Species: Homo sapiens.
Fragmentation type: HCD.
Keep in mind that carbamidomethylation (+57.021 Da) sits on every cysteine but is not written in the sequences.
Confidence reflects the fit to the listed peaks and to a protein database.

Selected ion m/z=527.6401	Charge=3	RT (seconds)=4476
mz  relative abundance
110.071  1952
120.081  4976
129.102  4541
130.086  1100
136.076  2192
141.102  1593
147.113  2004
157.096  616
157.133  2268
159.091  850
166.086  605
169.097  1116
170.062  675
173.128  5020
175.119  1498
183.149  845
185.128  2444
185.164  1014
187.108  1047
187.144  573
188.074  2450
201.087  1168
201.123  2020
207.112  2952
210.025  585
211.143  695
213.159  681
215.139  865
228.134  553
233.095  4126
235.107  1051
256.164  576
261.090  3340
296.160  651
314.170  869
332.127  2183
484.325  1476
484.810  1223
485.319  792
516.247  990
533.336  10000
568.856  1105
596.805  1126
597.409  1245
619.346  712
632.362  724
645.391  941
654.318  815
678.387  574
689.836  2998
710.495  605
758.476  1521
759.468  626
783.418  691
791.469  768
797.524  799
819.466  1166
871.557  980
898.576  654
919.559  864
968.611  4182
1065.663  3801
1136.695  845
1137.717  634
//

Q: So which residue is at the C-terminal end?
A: Residue: lysine (K).

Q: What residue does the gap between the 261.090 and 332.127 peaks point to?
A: The gap equals 71.037 and corresponds to alanine (A), which has a residue mass of 71.037.

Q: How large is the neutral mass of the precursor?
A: The value is 1579.898 Da, the product of (m/z − 1.00728) and 3.

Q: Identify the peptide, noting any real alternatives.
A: MEAIAPPLLQELKK (confident, 99%)

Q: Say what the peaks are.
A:
| m/z | ion |
|---|---|
| 129.102 | y(1)-H2O |
| 130.086 | y(1)-NH3 |
| 147.113 | y(1) |
| 233.095 | a(2) |
| 256.164 | internal AIA |
| 261.090 | b(2) |
| 296.160 | internal EAI-H2O |
| 314.170 | internal EAI |
| 332.127 | b(3) |
| 484.810 | y(8) 2+ |
| 516.247 | b(5) |
| 533.336 | y(9) 2+ |
| 568.856 | y(10) 2+ |
| 645.391 | y(5) |
| 758.476 | y(6) |
| 871.557 | y(7) |
| 968.611 | y(8) |
| 1065.663 | y(9) |
| 1136.695 | y(10) |

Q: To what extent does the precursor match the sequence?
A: A theoretical m/z of 527.6409 puts the error at -1.4 ppm.

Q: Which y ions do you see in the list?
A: y1, y5, y6, y7, y8, y9 and y10.

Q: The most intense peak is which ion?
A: Assignment for m/z 533.336: y(9) 2+, i.e. the last 9 residues (PPLLQELKK), charge 2+.

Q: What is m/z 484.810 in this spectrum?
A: The identity of the m/z 484.810 peak is y(8) 2+: the last 8 residues (PLLQELKK), charge 2+.